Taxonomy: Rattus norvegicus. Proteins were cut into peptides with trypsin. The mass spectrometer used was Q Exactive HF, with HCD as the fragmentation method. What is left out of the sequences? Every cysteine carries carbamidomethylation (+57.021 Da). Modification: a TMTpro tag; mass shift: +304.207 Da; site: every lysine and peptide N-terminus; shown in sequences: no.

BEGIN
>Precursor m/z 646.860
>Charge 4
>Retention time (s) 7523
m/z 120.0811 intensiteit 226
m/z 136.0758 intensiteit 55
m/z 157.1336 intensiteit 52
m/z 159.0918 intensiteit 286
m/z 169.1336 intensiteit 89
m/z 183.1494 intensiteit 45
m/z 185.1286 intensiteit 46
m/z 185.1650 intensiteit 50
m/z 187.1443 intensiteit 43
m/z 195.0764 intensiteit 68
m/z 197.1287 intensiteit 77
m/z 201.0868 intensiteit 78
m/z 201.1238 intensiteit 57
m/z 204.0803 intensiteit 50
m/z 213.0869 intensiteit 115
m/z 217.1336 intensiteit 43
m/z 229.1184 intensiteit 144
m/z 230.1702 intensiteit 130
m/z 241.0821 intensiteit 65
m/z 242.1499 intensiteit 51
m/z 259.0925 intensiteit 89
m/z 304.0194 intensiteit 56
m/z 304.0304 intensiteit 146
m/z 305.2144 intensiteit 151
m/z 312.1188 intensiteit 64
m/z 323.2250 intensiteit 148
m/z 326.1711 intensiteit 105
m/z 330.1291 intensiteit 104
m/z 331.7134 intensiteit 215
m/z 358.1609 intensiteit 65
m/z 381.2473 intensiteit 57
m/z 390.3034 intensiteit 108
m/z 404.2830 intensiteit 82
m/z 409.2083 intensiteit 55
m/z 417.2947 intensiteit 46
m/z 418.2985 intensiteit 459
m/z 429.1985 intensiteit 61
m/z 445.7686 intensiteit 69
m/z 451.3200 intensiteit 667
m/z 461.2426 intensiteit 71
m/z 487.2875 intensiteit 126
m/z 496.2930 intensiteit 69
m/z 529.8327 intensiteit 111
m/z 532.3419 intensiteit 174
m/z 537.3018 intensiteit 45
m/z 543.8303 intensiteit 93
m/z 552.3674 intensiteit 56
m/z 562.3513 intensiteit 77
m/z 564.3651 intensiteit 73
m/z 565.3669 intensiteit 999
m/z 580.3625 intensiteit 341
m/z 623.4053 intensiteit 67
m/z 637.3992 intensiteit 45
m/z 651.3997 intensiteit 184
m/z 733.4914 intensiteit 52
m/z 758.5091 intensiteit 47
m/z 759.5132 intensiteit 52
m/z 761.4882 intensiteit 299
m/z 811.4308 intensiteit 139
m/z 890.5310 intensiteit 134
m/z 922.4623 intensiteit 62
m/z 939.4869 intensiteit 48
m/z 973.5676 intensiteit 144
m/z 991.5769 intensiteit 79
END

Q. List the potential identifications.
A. IFPVETLVEEAIQCAEK 0.99

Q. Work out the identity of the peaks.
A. 120.08: immonium F | 157.13: int AI-CO | 169.13: int PV-CO | 185.13: int AI | 197.13: int PV | 201.09: int EA | 201.12: int VE-CO | 229.12: int VE | 241.08: int EE-H2O | 242.15: int IQ | 259.09: int EE | 305.21: intact tag | 312.12: int EEA-H2O | 326.17: int PVE | 330.13: int EEA | 358.16: int VEE | 390.30: a1 | 418.30: b1 | 429.20: int VEEA | 451.32: y1 | 461.24: y5-H2O++ | 562.35: y2-H2O | 565.37: b2 | 580.36: y2 | 651.40: y3 | 733.49: a4 | 761.49: b4 | 811.43: y4 | 890.53: b5 | 922.46: y5-NH3 | 939.49: y5 | 973.57: b6-H2O | 991.58: b6

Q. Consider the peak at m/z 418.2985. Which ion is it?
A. You are looking at b1 at m/z 418.2985, which corresponds to the first residue (I), charge 1+.

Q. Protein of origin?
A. Enoyl-CoA hydratase, mitochondrial (Echs1, P14604), residues 212 to 228.